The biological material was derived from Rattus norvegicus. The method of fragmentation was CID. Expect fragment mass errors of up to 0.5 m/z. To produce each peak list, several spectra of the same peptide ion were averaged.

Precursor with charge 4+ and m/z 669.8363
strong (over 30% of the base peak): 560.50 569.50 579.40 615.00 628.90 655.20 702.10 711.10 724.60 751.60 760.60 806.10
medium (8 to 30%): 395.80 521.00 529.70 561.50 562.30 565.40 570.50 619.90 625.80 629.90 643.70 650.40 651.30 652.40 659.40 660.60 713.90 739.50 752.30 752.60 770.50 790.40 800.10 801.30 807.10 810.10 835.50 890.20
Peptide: TC(cam)EEHQLC(cam)VVAVLPHILDTGATGR (prob. 0.90)
PTMs: carbamidomethylation on C2 and carbamidomethylation on C8; Theoretical neutral mass: 2675.3160 Da; Bonds covered: 9 of 23; Protein: Protein disulfide-isomerase A6 (Pdia6, Q63081); Residues: 290-313; Protein's organism: Rattus norvegicus; Order not fixed by the main ion series: T1-C2, E3-L7, A11-V12, P14-I16, L17-D18, T19-R24
Fragment ions: 562.30 (y6) | 790.40 (y8) | 395.80 (y8++) | 569.50 (y11++) | 625.80 (y12++) | 711.10 (y14++) | 760.60 (y15++) | 890.20 (y17++) | 806.10 (y22+++) | 529.70 (b8++) | 579.40 (b9++) | 628.90 (b10++) | 713.90 (b12++) | 770.50 (b13++) | 659.40 (y7-H2O) | 810.10 (y16++ or b14-H2O++)